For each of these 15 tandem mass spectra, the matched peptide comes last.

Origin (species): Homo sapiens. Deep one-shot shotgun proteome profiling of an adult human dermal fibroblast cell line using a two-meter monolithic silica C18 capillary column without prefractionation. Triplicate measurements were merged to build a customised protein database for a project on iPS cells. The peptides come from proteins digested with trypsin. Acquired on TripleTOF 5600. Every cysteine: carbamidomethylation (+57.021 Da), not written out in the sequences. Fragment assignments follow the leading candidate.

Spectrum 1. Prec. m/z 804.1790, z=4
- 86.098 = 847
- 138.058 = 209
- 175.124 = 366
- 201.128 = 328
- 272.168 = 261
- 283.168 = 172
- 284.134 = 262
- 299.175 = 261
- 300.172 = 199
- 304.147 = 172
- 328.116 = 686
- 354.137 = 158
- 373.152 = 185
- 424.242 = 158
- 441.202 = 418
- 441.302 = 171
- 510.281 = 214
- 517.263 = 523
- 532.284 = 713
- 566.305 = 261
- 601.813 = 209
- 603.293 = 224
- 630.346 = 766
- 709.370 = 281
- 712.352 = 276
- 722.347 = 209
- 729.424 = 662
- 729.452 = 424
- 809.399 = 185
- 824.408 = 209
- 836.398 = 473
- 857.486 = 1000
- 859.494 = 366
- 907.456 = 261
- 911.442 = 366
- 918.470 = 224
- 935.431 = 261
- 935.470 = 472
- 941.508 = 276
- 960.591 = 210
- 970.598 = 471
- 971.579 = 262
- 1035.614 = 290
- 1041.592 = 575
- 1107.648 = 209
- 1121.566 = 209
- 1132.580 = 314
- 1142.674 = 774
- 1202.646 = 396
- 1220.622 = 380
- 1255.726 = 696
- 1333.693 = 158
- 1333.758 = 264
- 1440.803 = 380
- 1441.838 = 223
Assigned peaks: 517.263 [y4], 630.346 [y5], 729.424 [y6], 857.486 [y7], 1041.592 [y9], 1142.674 [y10], 1255.726 [y11], 1440.803 [y13], 935.470 [b8], 1220.622 [b11], 1333.693 [b12], 1132.580 [b10-NH3], 601.813 [b11-H2O++], 907.456 [b17-NH3++], 86.098 [Imm-L/I]
Peptide matches: {"VLDLHDNQLTALPDDLGQLTALQVLNVER": "90%"}
Molecular formula: C140H233N39O47
Precursor error: -5.4 ppm
Share of listed intensity explained: 41%
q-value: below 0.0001

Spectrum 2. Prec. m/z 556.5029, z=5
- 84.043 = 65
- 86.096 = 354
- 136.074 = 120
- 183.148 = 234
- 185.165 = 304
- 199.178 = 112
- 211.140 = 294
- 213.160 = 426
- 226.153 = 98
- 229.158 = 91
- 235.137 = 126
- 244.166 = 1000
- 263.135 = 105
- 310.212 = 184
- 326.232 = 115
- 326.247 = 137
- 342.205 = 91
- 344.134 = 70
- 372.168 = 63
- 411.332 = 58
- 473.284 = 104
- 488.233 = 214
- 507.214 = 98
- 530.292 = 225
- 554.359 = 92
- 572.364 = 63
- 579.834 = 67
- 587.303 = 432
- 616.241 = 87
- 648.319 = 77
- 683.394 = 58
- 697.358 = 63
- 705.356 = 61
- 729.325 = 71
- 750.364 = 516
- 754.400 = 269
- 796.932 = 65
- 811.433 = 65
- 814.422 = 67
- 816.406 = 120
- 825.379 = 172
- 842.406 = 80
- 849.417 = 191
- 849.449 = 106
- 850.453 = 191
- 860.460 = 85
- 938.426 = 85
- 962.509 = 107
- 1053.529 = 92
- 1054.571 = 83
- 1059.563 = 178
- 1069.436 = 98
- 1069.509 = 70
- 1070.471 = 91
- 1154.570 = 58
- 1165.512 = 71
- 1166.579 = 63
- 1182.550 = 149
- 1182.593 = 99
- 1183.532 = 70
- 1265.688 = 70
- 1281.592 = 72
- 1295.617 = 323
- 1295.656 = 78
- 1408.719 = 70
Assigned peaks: 244.166 [y2], 488.233 [y4], 587.303 [y5], 750.364 [y6], 849.449 [y7], 962.509 [y8], 1059.563 [y9], 530.292 [y9++], 579.834 [y10++], 213.160 [b2], 326.247 [b3], 554.359 [b5], 683.394 [b6], 1054.571 [b9], 754.400 [b13++], 860.460 [b15++], 226.153 [y2-H2O], 185.165 [a2], 310.212 [internal LVP], 342.205 [internal LLD], 372.168 [internal SFH], 84.043 [Imm-E-H2O], 86.096 [Imm-L/I], 136.074 [Imm-Y]
Peptide matches: {"IVLLDESFHPLNELVPLVYVEDPK": "99%"}
Molecular formula: C131H204N28O38
Precursor error: -4.0 ppm
Share of listed intensity explained: 55%
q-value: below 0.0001

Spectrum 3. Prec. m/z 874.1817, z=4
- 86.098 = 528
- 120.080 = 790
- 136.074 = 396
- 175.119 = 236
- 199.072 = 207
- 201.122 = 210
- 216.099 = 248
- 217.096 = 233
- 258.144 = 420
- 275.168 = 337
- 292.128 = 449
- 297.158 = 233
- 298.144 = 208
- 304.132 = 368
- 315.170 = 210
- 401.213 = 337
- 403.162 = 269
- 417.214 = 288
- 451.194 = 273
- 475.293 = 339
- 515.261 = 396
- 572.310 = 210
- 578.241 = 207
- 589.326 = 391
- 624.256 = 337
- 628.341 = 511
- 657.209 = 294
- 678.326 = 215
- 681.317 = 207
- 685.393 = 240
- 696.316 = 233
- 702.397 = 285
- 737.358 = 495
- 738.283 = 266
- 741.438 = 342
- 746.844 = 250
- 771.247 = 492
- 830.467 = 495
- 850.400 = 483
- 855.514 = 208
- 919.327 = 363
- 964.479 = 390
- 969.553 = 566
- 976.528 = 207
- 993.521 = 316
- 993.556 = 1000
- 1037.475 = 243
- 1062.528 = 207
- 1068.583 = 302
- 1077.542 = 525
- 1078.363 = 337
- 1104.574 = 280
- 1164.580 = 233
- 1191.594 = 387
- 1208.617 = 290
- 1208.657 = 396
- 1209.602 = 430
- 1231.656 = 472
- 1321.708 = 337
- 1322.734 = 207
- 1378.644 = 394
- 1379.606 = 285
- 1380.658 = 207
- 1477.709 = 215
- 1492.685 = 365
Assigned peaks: 275.168 [y2], 475.293 [y4], 589.326 [y5], 702.397 [y6], 830.467 [y7], 993.521 [y8], 1208.617 [y10], 1321.708 [y11], 696.316 [b6], 1037.475 [b18++], 258.144 [y2-NH3], 572.310 [y5-NH3], 685.393 [y6-NH3], 976.528 [y8-NH3], 1104.574 [y9-NH3], 1191.594 [y10-NH3], 217.096 [b2-H2O], 451.194 [b4-H2O], 678.326 [b6-H2O], 624.256 [internal PQCTH], 86.098 [Imm-L/I], 120.080 [Imm-F], 136.074 [Imm-Y]
Peptide matches: {"FSFSLNPQCTHIILDNADVLSQYQLNSIQK": "90%"}
Molecular formula: C155H241N41O49S
Precursor error: -10.6 ppm
Share of listed intensity explained: 35%
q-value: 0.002

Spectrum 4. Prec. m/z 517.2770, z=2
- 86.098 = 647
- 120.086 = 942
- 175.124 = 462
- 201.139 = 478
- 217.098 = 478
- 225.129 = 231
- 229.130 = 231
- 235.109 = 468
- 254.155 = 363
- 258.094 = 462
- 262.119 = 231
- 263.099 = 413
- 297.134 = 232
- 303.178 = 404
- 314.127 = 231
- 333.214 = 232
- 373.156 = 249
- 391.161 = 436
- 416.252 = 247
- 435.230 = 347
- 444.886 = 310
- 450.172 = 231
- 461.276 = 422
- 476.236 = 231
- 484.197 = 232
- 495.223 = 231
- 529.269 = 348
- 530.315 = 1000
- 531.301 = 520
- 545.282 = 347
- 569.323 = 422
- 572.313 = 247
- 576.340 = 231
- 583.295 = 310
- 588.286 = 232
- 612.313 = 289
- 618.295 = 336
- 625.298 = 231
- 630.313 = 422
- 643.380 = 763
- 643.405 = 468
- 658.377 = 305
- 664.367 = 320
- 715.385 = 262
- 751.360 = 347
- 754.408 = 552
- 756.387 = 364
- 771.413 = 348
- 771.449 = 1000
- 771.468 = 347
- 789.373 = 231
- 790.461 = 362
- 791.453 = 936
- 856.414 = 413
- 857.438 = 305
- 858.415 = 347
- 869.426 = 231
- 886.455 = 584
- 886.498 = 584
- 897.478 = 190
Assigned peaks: 303.178 [y2], 530.315 [y4], 643.380 [y5], 771.449 [y6], 263.099 [b2], 391.161 [b3], 618.295 [b5], 754.408 [y6-NH3], 435.230 [y7-NH3++], 373.156 [b3-H2O], 235.109 [a2], 86.098 [Imm-L/I]
Peptide matches: {"FDQLNIQR": "90%"}
Molecular formula: C45H72N14O14
Precursor error: +4.1 ppm
Share of listed intensity explained: 28%
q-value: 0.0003

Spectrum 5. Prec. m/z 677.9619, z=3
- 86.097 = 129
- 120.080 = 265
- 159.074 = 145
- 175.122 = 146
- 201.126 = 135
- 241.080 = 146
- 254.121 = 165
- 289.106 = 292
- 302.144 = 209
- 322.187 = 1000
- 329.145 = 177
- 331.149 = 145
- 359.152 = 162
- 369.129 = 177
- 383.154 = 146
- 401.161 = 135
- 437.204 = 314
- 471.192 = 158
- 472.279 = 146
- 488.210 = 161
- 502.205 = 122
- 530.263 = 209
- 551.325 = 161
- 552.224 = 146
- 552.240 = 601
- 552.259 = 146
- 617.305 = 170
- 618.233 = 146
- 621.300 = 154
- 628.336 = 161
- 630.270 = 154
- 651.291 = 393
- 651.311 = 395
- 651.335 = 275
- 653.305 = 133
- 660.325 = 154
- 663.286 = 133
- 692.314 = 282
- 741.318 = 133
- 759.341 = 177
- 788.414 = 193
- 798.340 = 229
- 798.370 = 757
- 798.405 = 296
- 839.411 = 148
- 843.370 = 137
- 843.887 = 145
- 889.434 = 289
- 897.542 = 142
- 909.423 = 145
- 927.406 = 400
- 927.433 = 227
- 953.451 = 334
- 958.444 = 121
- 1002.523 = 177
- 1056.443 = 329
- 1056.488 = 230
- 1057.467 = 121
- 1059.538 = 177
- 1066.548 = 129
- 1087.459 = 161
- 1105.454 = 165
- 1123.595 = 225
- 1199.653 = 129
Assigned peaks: 175.122 [y1], 322.187 [y2], 552.240 [y4], 651.311 [y5], 798.370 [y6], 927.433 [y7], 1056.443 [y8], 843.370 [y14++], 159.074 [b2], 1105.454 [b11], 909.423 [y7-H2O], 329.145 [b4-H2O], 1087.459 [b11-H2O], 630.270 [internal PSSETQ], 120.080 [Imm-F]
Peptide matches: {"ASSTPSSETQEEFVDDFR": "99%"}
Molecular formula: C85H126N22O36
Precursor error: -3.3 ppm
Share of listed intensity explained: 34%
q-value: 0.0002

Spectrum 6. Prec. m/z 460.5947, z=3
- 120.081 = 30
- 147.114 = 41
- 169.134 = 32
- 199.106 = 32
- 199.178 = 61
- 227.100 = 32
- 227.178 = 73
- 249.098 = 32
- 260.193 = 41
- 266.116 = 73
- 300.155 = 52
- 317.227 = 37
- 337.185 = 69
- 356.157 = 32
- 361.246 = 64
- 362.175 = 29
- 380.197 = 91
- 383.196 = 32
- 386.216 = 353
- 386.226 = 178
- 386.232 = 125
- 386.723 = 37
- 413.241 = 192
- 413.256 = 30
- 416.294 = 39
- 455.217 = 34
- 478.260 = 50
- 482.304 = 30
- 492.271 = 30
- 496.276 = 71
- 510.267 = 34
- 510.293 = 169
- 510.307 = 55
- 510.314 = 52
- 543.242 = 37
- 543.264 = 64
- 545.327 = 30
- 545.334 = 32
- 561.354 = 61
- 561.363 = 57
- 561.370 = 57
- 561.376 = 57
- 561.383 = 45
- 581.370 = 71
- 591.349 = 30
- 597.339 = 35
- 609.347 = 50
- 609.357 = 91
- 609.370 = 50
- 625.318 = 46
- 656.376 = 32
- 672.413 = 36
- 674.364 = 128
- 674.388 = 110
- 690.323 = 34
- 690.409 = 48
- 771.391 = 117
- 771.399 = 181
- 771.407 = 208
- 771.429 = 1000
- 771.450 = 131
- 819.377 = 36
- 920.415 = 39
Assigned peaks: 147.114 [y1], 260.193 [y2], 416.294 [y4], 545.327 [y5], 674.364 [y6], 771.429 [y7], 386.216 [y7++], 227.178 [b2], 413.241 [b4], 510.293 [b5], 609.357 [b6], 591.349 [b6-H2O], 199.178 [a2], 581.370 [a6], 300.155 [internal LEG], 383.196 [internal EGPV], 455.217 [internal VPEE], 625.318 [internal PEEVGL]
Peptide matches: {"LLEGPVPEEVGLK": "99%"}
Molecular formula: C63H106N14O20
Precursor error: -6.2 ppm
Share of listed intensity explained: 47%
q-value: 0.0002

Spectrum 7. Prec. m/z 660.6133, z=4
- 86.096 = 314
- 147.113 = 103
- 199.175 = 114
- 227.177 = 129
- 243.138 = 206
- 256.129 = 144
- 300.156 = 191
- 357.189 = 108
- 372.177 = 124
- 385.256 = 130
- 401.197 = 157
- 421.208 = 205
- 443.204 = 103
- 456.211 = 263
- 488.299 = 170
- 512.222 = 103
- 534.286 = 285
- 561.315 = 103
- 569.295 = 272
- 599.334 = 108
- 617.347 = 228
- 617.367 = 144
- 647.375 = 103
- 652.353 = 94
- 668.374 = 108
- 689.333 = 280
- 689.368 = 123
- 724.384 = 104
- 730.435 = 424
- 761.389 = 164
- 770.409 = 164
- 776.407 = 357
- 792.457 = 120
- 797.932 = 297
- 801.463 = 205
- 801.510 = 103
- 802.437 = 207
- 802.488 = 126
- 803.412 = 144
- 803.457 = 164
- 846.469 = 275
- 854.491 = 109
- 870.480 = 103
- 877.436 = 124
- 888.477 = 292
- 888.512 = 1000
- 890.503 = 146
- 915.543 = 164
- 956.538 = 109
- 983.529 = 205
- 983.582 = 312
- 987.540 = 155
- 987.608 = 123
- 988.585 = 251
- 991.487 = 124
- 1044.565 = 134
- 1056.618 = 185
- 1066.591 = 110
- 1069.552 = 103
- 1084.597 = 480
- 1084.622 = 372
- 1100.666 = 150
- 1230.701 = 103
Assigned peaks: 147.113 [y1], 488.299 [y4], 617.347 [y5], 730.435 [y6], 801.463 [y7], 888.512 [y8], 1100.666 [y10], 227.177 [b2], 1084.597 [b10], 770.409 [b15++], 599.334 [y5-H2O], 870.480 [y8-H2O], 1066.591 [b10-H2O], 534.286 [b10-NH3++], 761.389 [b15-H2O++], 256.129 [internal PSA], 372.177 [internal IEE], 456.211 [internal PSAAE], 569.295 [internal PSAAEL], 86.096 [Imm-L/I]
Peptide matches: {"LLVRPTSSETPSAAELVSAIEELVK": "90%"}
Molecular formula: C116H199N29O40
Precursor error: -7.1 ppm
Share of listed intensity explained: 41%
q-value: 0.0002

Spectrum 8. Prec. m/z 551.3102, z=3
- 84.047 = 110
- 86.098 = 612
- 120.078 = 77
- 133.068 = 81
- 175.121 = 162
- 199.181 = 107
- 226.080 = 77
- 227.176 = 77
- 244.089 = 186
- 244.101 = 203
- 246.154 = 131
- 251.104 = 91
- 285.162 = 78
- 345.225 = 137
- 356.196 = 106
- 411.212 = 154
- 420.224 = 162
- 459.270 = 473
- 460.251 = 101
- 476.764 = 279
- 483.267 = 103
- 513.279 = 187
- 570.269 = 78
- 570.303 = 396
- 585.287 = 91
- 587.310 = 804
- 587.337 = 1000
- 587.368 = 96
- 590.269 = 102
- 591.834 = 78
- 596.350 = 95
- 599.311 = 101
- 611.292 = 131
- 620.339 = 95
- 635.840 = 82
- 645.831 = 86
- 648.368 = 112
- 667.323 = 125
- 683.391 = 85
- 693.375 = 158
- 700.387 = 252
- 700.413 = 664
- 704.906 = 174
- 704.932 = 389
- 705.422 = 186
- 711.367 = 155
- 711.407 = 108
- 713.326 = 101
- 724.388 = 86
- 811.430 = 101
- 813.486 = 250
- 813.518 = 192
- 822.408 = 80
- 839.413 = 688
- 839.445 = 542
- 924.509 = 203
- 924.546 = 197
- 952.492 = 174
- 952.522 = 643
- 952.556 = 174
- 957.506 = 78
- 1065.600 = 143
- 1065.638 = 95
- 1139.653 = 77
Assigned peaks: 175.121 [y1], 246.154 [y2], 345.225 [y3], 459.270 [y4], 587.337 [y5], 700.413 [y6], 813.486 [y7], 1139.653 [y10], 648.368 [y11++], 704.932 [y12++], 244.089 [b2], 513.279 [b4], 711.367 [b6], 356.196 [b6++], 839.445 [b7], 420.224 [b7++], 952.522 [b8], 476.764 [b8++], 1065.600 [b9], 570.303 [y5-NH3], 683.391 [y6-NH3], 924.509 [y8-NH3], 226.080 [b2-H2O], 693.375 [b6-H2O], 822.408 [b7-NH3], 411.212 [b7-H2O++], 645.831 [b11-NH3++], 199.181 [internal LL-CO], 227.176 [internal LL], 483.267 [internal RPTQ], 86.098 [Imm-L/I]
Peptide matches: {"DQLRPTQLLQNVAR": "99%"}
Molecular formula: C70H122N24O22
Precursor error: -4.7 ppm
Share of listed intensity explained: 60%
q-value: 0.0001

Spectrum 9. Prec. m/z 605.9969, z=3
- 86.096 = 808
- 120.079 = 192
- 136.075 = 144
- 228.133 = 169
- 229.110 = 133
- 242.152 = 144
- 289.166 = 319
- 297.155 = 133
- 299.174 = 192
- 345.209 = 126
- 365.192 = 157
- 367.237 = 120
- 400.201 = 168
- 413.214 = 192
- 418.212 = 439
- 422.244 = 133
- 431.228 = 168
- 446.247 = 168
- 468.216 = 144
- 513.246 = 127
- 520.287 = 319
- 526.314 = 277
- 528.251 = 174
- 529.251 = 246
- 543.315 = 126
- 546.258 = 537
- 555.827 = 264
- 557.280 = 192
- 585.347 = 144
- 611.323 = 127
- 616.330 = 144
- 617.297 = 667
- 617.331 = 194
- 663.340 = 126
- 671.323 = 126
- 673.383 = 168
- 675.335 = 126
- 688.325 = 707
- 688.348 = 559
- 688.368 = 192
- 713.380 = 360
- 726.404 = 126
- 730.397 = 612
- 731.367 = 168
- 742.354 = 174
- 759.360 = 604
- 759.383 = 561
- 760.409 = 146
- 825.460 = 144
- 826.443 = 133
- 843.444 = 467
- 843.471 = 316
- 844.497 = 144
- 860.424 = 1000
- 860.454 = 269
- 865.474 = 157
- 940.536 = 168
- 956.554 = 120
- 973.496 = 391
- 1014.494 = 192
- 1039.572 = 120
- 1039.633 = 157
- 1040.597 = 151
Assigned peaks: 289.166 [y3], 418.212 [y4], 546.258 [y5], 617.297 [y6], 688.348 [y7], 759.383 [y8], 860.424 [y9], 973.496 [y10], 228.133 [b2], 413.214 [b4], 730.397 [b7], 843.471 [b8], 956.554 [b9], 400.201 [y4-H2O], 528.251 [y5-H2O], 671.323 [y7-NH3], 742.354 [y8-NH3], 825.460 [b8-H2O], 826.443 [b8-NH3], 1040.597 [b10-NH3], 242.152 [internal QL], 86.096 [Imm-L/I], 120.079 [Imm-F]
Peptide matches: {"VQGQLFGILTAAAQEGGR": "99%"}
Molecular formula: C79H130N24O25
Precursor error: +2.7 ppm
Share of listed intensity explained: 50%
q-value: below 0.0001

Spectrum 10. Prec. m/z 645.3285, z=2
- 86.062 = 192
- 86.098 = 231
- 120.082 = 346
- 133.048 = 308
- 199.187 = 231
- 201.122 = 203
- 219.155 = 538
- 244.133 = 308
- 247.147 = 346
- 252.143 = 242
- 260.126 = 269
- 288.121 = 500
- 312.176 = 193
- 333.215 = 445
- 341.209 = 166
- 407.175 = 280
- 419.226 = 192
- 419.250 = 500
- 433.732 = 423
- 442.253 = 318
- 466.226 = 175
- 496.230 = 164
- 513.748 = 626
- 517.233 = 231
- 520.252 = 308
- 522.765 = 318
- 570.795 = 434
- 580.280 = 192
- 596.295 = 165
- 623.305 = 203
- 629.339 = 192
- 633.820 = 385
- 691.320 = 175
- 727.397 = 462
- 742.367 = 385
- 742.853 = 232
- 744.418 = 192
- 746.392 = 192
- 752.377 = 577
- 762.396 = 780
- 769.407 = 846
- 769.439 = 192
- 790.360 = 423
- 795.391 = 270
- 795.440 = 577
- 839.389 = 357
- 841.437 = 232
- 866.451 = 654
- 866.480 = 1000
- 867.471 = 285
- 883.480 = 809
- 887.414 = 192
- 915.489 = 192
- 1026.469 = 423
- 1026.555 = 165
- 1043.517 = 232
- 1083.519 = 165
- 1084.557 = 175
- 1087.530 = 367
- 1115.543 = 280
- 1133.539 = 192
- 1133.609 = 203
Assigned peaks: 883.480 [y7], 442.253 [y7++], 1043.517 [y8], 247.147 [b2], 407.175 [b3], 1115.543 [b9], 769.407 [y6-NH3], 866.451 [y7-NH3], 433.732 [y7-NH3++], 513.748 [y8-NH3++], 120.082 [Imm-F]
Peptide matches: {"FVCPPNRPFR": "85%"}
Molecular formula: C59H88N18O13S
Precursor error: -5.8 ppm
Share of listed intensity explained: 25%
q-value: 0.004

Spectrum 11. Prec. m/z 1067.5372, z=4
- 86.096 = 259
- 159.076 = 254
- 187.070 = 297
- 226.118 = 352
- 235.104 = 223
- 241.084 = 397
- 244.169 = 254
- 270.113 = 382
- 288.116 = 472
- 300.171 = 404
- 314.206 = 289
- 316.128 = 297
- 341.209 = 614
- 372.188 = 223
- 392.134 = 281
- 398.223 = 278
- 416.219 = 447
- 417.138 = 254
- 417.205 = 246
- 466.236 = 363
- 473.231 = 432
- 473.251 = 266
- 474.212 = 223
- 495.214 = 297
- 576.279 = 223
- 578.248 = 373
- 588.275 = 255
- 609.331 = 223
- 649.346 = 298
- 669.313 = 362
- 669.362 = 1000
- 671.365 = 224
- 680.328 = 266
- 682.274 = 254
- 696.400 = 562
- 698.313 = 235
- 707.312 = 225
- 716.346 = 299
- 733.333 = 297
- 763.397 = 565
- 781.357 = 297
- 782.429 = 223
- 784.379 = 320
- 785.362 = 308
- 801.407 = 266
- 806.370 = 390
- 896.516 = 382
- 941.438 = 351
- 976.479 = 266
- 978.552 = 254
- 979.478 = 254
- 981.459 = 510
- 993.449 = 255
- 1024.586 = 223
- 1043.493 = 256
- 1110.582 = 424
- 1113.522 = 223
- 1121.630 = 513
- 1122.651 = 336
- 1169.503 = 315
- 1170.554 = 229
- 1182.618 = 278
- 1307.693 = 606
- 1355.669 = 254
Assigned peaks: 244.169 [y2], 696.400 [y6], 896.516 [y8], 1024.586 [y9], 1121.630 [y10], 1307.693 [y12], 1355.669 [y35+++], 1110.582 [b10], 976.479 [b17++], 86.096 [Imm-L/I]
Peptide matches: {"TTEIIHSTLNPTWDQTIIFDEVEIYGEPQTVLQNPPK": "90%"}
Molecular formula: C193H296N46O63
Precursor error: -4.1 ppm
Share of listed intensity explained: 18%
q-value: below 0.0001

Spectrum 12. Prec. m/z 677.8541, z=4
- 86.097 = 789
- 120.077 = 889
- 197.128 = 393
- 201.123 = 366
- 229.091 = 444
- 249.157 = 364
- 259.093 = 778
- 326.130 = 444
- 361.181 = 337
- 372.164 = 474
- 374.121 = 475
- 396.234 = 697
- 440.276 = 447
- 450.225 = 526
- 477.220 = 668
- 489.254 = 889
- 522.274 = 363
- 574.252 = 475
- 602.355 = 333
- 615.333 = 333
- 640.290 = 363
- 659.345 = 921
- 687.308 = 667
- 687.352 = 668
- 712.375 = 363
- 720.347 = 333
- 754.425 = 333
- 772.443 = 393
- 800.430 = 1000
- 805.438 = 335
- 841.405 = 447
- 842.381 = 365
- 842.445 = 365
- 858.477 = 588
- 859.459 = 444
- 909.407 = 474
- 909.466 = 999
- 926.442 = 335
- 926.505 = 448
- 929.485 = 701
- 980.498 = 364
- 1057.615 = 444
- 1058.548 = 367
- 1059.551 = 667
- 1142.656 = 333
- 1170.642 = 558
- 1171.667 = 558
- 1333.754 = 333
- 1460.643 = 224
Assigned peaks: 909.466 [y7], 980.498 [y8], 574.252 [b5], 687.352 [b6], 800.430 [b7], 1170.642 [b11], 1059.551 [y19-NH3++], 1142.656 [a11], 374.121 [internal DEE], 86.097 [Imm-L/I]
Peptide matches: {"[Gln->pyro-Glu]-QVEHPLLSGLLYPGLQALDEEYLK": "90%"}
Molecular formula: C126H194N28O38
Precursor error: -8.7 ppm
Share of listed intensity explained: 25%
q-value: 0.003

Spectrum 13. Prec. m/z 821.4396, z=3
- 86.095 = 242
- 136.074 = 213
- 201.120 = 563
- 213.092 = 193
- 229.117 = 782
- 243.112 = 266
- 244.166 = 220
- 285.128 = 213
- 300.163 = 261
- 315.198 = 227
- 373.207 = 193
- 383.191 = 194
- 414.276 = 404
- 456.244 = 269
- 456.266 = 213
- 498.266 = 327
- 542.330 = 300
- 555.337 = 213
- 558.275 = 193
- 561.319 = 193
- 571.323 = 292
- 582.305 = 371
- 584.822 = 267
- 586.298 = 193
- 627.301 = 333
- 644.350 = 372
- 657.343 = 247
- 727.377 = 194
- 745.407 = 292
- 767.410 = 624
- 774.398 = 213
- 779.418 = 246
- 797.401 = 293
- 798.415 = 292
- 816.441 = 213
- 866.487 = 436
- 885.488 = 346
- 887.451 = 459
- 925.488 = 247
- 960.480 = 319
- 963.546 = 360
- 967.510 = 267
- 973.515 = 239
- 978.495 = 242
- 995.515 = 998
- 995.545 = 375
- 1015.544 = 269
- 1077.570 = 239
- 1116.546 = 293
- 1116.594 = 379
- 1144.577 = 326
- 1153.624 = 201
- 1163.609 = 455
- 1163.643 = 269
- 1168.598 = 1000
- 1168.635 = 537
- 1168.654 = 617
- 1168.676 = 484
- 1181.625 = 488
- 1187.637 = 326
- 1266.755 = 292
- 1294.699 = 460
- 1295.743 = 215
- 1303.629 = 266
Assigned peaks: 244.166 [y2], 315.198 [y3], 542.330 [y5], 885.488 [y8], 1168.635 [y11], 584.822 [y11++], 300.163 [b3], 456.266 [b4], 555.337 [b5], 767.410 [b7], 866.487 [b8], 995.515 [b9], 498.266 [b9++], 1181.625 [b11], 1294.699 [b12], 967.510 [y9-NH3], 1187.637 [y22-NH3++], 978.495 [b9-NH3], 1077.570 [b10-NH3], 1163.609 [b11-H2O], 582.305 [b11-H2O++], 1153.624 [a11], 627.301 [internal PDVEVS], 86.095 [Imm-L/I]
Peptide matches: {"AEVRVPDVEVSLPSVEVDVQAPK": "90%"}
Molecular formula: C108H180N28O37
Precursor error: -3.8 ppm
Share of listed intensity explained: 40%
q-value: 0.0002

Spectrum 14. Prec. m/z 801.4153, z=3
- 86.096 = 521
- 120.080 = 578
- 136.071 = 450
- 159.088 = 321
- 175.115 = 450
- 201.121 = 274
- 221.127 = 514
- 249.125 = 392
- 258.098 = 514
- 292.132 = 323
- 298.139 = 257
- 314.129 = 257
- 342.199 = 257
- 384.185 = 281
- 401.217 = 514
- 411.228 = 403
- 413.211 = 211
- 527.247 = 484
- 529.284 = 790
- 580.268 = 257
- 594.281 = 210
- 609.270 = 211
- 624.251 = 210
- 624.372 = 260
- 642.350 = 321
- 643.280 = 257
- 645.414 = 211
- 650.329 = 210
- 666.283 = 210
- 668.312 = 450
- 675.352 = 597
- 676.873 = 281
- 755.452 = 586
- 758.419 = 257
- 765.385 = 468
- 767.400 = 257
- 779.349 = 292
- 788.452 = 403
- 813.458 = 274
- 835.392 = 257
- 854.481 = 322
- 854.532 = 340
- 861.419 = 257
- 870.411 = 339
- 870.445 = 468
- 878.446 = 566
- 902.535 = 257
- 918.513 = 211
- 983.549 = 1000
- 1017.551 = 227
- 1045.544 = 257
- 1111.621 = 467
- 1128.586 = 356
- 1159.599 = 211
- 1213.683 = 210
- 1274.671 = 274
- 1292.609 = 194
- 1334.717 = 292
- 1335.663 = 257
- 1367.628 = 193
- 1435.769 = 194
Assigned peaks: 401.217 [y3], 529.284 [y4], 642.350 [y5], 755.452 [y6], 854.532 [y7], 983.549 [y8], 1111.621 [y9], 1274.671 [y10], 249.125 [b2], 1128.586 [b10], 384.185 [y3-NH3], 221.127 [a2], 411.228 [internal PAEL], 668.312 [internal PCPAEL], 86.096 [Imm-L/I], 120.080 [Imm-F]
Peptide matches: {"TFLPCPAELVYQEVILQPER": "90%"}
Molecular formula: C110H172N26O32S
Precursor error: -4.6 ppm
Share of listed intensity explained: 37%
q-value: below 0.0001

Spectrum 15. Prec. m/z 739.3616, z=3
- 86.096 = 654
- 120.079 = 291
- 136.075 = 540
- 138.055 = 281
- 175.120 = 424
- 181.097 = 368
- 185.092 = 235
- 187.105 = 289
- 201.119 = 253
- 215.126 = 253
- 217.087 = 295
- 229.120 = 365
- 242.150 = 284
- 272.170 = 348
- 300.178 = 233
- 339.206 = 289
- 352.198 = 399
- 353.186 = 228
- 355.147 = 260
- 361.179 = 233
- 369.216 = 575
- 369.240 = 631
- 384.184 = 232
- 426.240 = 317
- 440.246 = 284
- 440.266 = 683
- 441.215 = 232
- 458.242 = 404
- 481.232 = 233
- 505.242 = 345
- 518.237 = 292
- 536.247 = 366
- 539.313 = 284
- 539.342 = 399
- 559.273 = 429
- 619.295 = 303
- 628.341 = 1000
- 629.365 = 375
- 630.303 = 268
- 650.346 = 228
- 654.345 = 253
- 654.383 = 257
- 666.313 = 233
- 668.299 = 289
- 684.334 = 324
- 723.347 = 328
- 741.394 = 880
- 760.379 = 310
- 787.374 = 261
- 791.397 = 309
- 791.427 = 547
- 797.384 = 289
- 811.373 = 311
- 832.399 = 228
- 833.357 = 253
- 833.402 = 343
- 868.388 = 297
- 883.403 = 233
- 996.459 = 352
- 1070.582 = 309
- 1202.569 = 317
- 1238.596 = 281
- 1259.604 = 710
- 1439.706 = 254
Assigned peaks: 175.120 [y1], 361.179 [y3], 181.097 [y3++], 458.242 [y4], 559.273 [y5], 832.399 [y7], 1202.569 [y10], 1259.604 [y11], 630.303 [y11++], 441.215 [y4-NH3], 654.345 [y6-H2O], 86.096 [Imm-L/I], 120.079 [Imm-F]
Peptide matches: {"VPSLFEFHGPSWCLTPADR": "90%"}
Molecular formula: C102H146N26O28S
Precursor error: +4.9 ppm
Share of listed intensity explained: 21%
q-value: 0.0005